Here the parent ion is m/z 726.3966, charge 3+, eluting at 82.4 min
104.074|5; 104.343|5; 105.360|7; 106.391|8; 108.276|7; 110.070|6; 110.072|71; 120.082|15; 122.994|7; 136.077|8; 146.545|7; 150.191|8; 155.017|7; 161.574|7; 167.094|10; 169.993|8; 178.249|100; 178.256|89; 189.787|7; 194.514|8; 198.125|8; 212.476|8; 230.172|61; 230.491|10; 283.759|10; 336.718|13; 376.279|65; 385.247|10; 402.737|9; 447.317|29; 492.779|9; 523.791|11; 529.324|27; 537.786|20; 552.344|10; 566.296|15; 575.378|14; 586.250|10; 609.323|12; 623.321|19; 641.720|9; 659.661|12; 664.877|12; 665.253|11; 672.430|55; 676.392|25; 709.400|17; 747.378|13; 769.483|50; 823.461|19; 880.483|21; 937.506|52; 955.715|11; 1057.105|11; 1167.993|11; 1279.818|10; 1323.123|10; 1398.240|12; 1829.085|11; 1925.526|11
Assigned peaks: 376.28 (y1), 447.32 (y2), 575.38 (y3), 672.43 (y4), 336.72 (y4(2+)), 769.48 (y5), 385.25 (y5(2+)), 529.32 (b3), 676.39 (b4), 823.46 (b5), 880.48 (b6), 937.51 (b7), 537.79 (b8(2+)), 566.30 (b9(2+)), 623.32 (b10(2+)), 110.07 (immonium H), 120.08 (immonium F), 136.08 (immonium Y), 230.17 (tag ion)
Sequence: [TMT6plex]-AVEFFGGHGNYPPQAK[TMT6plex], secure
Mods: a TMT 6/10/11-plex tag on the N-terminus and a TMT 6/10/11-plex tag on K16 | Molecular formula: C96[13C]8H151N23[15N]2O26 | Monoisotopic mass: 2176.1471 Da | Precursor mass error: +9.6 ppm | Cleavages seen: 13 of 15 | Protein: Formate dehydrogenase, gamma subunit (Dhaf_4269, B8FUK4) | Position in protein: 108-123 | Species: Desulfitobacterium hafniense | Observed mass: 2176.168 Da | Specificity: one end was not made by the enzyme | Residues whose order the peaks leave open: A1-E3

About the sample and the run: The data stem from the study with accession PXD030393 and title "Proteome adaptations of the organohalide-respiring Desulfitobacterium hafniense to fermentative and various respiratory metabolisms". organism=Desulfitobacterium hafniense DCB-2. Recorded for this sample: strain: DCB-2; material: cells; extract: OFF-Gel peptide fraction; fraction: 09. The peptides come from proteins digested with trypsin. Spectra were recorded on Orbitrap Fusion Lumos using HCD fragmentation.